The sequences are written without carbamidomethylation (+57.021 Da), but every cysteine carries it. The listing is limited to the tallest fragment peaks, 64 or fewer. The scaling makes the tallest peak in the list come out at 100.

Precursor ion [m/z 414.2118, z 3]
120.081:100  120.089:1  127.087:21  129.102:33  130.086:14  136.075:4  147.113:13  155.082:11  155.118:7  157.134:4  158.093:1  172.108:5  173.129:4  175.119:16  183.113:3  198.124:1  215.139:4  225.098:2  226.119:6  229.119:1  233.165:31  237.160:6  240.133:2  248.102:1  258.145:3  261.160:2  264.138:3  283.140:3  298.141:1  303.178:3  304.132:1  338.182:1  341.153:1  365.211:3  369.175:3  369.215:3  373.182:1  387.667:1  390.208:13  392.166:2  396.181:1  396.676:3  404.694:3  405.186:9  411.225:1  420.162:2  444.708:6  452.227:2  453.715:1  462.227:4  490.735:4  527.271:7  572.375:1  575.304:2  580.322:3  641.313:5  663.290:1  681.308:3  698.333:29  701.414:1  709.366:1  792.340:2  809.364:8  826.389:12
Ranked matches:
1. FIGPQGNHSQR, probability 0.99
Mods: none
Formula: C53H81N19O16
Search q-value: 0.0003
Protein: Oligopeptide/dipeptide ABC transporter, periplasmic peptide-binding protein, putative (TDE_0985, Q73P15)
Precursor neutral mass: 1239.614 Da
Peak identities: 120.081: Imm-F, 127.087: internal GP-CO, 155.082: internal GP, 158.093: y1-NH3+, 175.119: y1+, 198.124: internal PQ-CO, 225.098: internal HS, 226.119: internal PQ, 233.165: a2+, 261.160: b2+, 264.138: y4++, 283.140: internal GPQ, 303.178: y2+, 341.153: y6-NH3++, 373.182: y3-NH3+, 390.208: y3+, 404.694: y7-H2O++, 405.186: y7-NH3++, 453.715: y8-NH3++, 462.227: y8++, 490.735: y9++, 527.271: y4+, 641.313: y5+, 681.308: y6-NH3+, 698.333: y6+, 809.364: y7-NH3+, 826.389: y7+

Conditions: The origin of the sample is Treponema denticola ATCC 35405. The sample: strain: ATCC 35405. Digestion enzyme: trypsin. Instrument: Q Exactive (fragmentation by HCD).